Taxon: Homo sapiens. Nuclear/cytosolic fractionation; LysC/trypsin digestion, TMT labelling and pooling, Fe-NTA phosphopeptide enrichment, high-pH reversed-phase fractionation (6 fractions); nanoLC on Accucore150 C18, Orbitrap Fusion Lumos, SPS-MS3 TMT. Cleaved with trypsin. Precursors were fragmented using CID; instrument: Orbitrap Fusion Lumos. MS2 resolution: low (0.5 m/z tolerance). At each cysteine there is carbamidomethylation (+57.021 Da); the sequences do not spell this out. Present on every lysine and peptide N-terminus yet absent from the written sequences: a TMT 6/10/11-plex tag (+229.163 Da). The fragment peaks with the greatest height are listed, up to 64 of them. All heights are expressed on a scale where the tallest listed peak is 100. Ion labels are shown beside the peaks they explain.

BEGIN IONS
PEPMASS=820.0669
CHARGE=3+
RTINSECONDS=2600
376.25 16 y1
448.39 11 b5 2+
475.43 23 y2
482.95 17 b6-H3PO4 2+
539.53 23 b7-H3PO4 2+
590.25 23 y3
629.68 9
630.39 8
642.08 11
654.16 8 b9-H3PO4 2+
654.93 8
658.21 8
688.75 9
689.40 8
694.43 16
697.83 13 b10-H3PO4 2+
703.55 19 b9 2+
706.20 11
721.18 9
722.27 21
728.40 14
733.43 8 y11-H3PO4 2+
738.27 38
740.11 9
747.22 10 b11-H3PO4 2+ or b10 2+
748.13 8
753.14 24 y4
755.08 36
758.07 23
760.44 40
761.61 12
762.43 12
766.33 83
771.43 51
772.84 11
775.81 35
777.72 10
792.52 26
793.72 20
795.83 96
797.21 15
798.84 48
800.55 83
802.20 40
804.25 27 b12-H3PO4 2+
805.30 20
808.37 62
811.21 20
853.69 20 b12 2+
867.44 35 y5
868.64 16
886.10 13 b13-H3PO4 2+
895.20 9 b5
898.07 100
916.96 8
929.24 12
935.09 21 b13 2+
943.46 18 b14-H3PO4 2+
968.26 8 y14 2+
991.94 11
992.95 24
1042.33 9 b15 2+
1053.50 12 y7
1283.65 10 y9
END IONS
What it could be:
#1 M[Oxidation]FPHHS[Phospho]ITESVNYDVK	0.95
Explained intensity: 25%; Backbone bonds with an ion: 9 of 15; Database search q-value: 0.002; Measured neutral mass: 2457.179 Da; Residues whose order the peaks leave open: M1-F2, P3-H5, S6-I7, T8-E9, S10-V11